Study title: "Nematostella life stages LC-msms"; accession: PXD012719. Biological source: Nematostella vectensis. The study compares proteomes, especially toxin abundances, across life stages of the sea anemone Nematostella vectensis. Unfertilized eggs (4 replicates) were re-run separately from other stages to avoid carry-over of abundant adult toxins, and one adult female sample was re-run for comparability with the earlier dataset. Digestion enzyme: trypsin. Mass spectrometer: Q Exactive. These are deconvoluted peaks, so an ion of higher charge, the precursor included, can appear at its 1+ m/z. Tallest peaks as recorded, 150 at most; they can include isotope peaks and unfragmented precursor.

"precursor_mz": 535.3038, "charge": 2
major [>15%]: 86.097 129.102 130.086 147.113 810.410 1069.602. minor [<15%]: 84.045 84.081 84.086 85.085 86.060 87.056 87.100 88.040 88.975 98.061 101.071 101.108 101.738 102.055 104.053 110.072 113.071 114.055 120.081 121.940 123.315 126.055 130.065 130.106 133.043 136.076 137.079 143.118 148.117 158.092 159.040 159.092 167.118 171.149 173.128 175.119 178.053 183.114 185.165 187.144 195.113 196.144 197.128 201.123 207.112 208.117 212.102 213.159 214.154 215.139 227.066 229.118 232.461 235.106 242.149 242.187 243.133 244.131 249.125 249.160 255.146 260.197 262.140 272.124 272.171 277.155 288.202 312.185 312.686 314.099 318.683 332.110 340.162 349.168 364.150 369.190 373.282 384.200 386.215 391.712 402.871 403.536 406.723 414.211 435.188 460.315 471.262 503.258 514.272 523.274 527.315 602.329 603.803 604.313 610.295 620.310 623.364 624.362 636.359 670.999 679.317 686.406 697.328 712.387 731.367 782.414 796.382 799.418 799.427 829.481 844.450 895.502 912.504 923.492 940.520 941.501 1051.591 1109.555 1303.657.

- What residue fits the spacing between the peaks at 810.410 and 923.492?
  The two peaks differ by 113.082; this matches leucine or isoleucine (L/I), residue mass 113.084.

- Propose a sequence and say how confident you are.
  [Acetyl]-ANRPESLLK (high, 99%)

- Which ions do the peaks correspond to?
    84.045 imm(E-H2O)
  84.081 imm(K-NH3)
  85.085 imm(K-NH3) 13C
  86.060 a1
  86.097 imm(L/I)
  87.056 imm(N)
  87.100 imm(L/I) 13C
  101.108 imm(K)
  102.055 imm(E)
  114.055 b1
  129.102 y1-H2O
  130.086 y1-NH3
  130.106 y1-H2O 13C
  147.113 y1
  148.117 y1 13C
  242.187 y2-H2O
  260.197 y2
  340.162 b6-H2O²⁺
  349.168 b6²⁺
  373.282 y3
  384.200 b3
  460.315 y4
  610.295 b5
  679.317 b6-H2O
  686.406 y6
  697.328 b6
  782.414 a7
  810.410 b7
  895.502 a8
  923.492 b8
  1069.602 parent

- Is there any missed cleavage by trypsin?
  Zero.

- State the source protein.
  EF-hand domain-containing protein (NEMVEDRAFT_v1g236565, A7RRJ5), residues 2 to 10.

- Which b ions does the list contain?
  b1, b3, b5, b6, b7 and b8.